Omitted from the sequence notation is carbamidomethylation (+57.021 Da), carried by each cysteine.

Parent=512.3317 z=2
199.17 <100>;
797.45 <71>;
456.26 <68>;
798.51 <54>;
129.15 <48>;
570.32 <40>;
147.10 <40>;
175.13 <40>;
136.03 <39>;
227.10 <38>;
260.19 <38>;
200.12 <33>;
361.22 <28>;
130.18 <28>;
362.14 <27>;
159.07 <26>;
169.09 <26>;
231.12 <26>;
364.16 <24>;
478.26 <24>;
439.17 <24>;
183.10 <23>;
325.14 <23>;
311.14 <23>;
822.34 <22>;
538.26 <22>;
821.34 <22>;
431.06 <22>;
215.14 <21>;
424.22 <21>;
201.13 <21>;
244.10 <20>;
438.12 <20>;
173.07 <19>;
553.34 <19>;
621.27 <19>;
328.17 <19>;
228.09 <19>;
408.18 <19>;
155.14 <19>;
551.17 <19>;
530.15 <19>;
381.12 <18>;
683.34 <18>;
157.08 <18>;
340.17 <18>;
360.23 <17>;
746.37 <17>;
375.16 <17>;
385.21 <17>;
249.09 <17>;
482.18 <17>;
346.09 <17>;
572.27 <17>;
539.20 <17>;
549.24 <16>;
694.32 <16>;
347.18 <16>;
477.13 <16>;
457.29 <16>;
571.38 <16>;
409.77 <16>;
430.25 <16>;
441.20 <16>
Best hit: LLNINPVIK
Match confidence: almost certain
Molecular formula: C48H86N12O12
Theoretical neutral mass: 1022.6488 Da
Precursor mass error: +0.0 ppm
Matched intensity: 31%
Backbone bonds with an ion: 6 of 8
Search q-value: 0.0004
Marked peaks:
- 129.15: y1-H2O
- 147.10: y1
- 199.17: a2
- 227.10: b2
- 260.19: y2
- 456.26: y4
- 457.29: y4 isotope
- 553.34: y5-NH3
- 570.32: y5
- 571.38: y5 isotope
- 683.34: y6
- 797.45: y7

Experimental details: The sample was obtained from Trichodesmium erythraeum IMS101. Recorded for this sample: strain: IMS101. The protease here was trypsin. Run on Orbitrap Fusion. Fragment masses are of low resolution, good to about 0.5 m/z.